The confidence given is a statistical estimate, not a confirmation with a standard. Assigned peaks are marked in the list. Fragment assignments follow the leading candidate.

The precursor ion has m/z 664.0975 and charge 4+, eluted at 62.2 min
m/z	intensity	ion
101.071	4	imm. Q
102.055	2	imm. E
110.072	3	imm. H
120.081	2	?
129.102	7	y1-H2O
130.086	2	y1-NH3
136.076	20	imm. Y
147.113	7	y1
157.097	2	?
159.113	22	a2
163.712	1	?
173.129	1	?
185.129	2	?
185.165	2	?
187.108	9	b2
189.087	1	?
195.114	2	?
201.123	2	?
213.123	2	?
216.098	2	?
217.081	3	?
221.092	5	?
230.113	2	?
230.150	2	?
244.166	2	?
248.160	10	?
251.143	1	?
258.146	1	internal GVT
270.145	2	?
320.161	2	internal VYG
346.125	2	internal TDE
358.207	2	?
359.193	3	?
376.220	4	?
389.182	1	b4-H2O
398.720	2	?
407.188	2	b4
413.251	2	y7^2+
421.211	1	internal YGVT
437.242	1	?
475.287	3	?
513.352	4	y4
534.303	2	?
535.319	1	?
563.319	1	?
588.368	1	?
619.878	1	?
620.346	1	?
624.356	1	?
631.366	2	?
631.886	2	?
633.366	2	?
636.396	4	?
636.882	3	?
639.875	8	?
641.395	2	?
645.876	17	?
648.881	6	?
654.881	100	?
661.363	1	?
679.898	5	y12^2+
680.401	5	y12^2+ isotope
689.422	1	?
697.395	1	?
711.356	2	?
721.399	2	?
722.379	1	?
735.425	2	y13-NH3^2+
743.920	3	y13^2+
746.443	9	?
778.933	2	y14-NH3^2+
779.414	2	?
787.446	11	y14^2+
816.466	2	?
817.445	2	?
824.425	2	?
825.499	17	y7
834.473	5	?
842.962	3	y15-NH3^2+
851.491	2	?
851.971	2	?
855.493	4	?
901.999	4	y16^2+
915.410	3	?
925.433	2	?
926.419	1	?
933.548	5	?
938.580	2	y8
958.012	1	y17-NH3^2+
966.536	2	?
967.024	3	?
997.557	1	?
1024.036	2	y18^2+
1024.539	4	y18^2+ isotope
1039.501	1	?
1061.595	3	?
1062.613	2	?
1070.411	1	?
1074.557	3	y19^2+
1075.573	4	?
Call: SVYGVTDETQSQSPVHIPSQPIRK
Posterior probability: 99%
Chemical formula: C115H185N33O39 | Explained intensity: 36% | Backbone bonds with an ion: 12 of 23 | Protein match: Regulator of G-protein signaling 6 (Rgs6, Q9Z2H2) | Location: 232-255 | Organism: Mus musculus | Observed mass: 2652.361 Da | Order taken from the database: S1-V2, Y3-G4, D7-E8, T9-Q10, S13-H16, P18-Q20, P21-R23

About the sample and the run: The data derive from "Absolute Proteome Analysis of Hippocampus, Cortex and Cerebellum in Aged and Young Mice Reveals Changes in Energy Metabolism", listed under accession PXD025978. Source organism: Mus musculus. Recorded for this sample: strain: C57BL/10J; extract: SDS lysate, MED FASP LysC and trypsin digest. Digestion enzyme: trypsin. The instrument was Q Exactive HF, and the fragmentation method was HCD.